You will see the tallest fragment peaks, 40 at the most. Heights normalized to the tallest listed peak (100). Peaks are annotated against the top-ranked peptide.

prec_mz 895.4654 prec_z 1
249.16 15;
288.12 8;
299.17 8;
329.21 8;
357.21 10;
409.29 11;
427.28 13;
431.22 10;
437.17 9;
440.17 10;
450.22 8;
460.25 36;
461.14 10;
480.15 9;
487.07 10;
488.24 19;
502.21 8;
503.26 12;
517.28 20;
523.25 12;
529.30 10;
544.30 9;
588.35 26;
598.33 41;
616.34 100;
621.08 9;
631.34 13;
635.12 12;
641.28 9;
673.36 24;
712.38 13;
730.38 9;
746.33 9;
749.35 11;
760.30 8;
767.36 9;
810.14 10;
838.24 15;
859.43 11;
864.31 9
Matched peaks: y6 = 523.25, y8 +ML = 767.36, b4 = 460.25, b5 +G = 517.28, b6 +V = 616.34, b7 +G = 673.36, b8 +G = 730.38, y8-H2O = 749.35, b6-H2O = 598.33, b8-H2O = 712.38, a6 = 588.35, internal-LSGV = 357.21
Interpretation: KMLSGVGGF
Est. probability: 99%
Modified residues: none
Elemental formula: C40H66N10O11S
Monoisotopic mass: 894.4633 Da
Error: -5.8 ppm
Bonds covered: 7 of 8
Precursor neutral mass: 894.458 Da

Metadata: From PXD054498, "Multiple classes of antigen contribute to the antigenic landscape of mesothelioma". The sample material stems from Homo sapiens. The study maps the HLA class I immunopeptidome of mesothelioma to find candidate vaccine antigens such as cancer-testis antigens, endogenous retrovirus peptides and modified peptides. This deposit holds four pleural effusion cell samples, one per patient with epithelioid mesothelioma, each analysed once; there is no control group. Sample details: material: pleural effusion cells; clinical group: epithelioid malignant pleural mesothelioma; extract: HLA class I peptides (W6/32 immunoprecipitation). No protease was added before measurement. Spectrometer: Bruker Daltonics timsTOF series.